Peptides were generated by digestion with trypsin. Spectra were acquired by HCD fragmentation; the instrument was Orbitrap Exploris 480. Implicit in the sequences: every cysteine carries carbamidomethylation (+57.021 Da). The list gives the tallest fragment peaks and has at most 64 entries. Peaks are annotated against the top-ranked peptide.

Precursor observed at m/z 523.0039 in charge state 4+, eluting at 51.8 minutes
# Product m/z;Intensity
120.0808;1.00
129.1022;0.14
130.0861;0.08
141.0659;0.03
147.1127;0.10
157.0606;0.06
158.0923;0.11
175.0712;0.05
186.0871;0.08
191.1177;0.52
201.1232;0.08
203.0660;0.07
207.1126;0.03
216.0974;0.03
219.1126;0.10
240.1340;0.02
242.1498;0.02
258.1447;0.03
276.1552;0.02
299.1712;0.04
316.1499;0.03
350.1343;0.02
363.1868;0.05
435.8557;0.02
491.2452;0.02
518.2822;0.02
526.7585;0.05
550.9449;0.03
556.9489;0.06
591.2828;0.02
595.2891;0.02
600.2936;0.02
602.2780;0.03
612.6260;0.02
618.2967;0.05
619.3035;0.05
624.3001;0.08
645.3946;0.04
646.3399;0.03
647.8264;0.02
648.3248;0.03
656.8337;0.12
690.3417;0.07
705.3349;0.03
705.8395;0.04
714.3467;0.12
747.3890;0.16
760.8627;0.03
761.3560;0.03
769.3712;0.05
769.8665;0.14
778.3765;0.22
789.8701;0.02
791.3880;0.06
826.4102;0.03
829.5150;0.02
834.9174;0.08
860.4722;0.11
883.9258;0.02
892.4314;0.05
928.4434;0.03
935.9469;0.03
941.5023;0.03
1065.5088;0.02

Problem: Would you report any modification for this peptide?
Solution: No modification to report.

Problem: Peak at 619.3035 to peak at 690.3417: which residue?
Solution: It works out to 71.0382, which fits alanine (A) (residue mass 71.0371).

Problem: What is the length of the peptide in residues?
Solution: Length: 18 residues.

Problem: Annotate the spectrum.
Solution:
F immonium 120.0808
y1-H2O 129.1022
y1-NH3 130.0861
y1 147.1127
int(SD-CO) 175.0712
a2 191.1177
int(SD) 203.0660
int(QS) 216.0974
b2 219.1126
int(IQ) 242.1498
y2-H2O 258.1447
y2 276.1552
int(SDI) 316.1499
int(FSD) 350.1343
y3 363.1868
y4 491.2452
y14^3+ 556.9489
y10-H2O^2+ 591.2828
y15^3+ 595.2891
y10^2+ 600.2936
y5-NH3 602.2780
y5 619.3035
y16^3+ 624.3001
y11-H2O^2+ 647.8264
y11-NH3^2+ 648.3248
y11^2+ 656.8337
y6 690.3417
y12-H2O^2+ 705.3349
y12-NH3^2+ 705.8395
y12^2+ 714.3467
y13-H2O^2+ 769.3712
y13-NH3^2+ 769.8665
y13^2+ 778.3765
y7 791.3880
y14-NH3^2+ 826.4102
y14^2+ 834.9174
y15-NH3^2+ 883.9258
y15^2+ 892.4314
y8 928.4434
y16^2+ 935.9469

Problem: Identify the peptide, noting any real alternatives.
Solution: {"AFSDIQDLRDHTAQQSEK": 0.99}

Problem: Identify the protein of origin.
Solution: Gastrula zinc finger protein xFG20-1-like isoform X2 (LOC113505463, A0A7E5WUL1), residues 222 to 239.